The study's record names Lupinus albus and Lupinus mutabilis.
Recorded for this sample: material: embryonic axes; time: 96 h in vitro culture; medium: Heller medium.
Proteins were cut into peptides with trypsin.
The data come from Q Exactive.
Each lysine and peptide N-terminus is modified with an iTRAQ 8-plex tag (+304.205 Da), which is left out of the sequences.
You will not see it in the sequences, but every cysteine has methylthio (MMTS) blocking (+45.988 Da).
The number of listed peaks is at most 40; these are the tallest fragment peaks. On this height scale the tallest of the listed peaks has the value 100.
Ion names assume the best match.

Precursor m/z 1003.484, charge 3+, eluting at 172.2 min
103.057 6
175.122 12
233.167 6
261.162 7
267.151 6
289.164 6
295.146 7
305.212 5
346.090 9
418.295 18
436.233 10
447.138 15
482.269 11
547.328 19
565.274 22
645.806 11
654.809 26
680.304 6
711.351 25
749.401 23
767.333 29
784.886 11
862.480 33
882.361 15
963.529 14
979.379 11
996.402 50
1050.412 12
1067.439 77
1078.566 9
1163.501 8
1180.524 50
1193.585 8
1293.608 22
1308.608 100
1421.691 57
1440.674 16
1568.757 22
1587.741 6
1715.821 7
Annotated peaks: 1308.61 = b9, 1067.44 = y9, 1421.69 = b10, 996.40 = y8, 1180.52 = y10, 862.48 = b5, 767.33 = y6, 749.40 = b4, 1293.61 = y11, 1568.76 = b11, 565.27 = y4, 418.30 = b1, 1440.67 = y12, 882.36 = y7, 447.14 = int TDDD, 963.53 = b6, 175.12 = y1, 1050.41 = y9-NH3, 979.38 = y8-NH3, 436.23 = y3, 346.09 = int DDD, 1078.57 = b7, 1163.50 = y10-NH3, 1193.59 = b8, 261.16 = int LF, 1715.82 = b12, 295.15 = int FF, 267.15 = int FF-CO, 233.17 = int LF-CO, 1587.74 = y13, 289.16 = y2, 680.30 = y5, 305.21 = tag ion
Candidate: LESDLTDDDLFFLLANDSDEFNR (prob. 99%)
PTMs: only the fixed ones
Molecular formula: C125[13C]7H198N31[15N]O48
Calculated mass: 3007.4241 Da
Backbone bonds with an ion: 20 of 22
Measured neutral mass: 3007.430 Da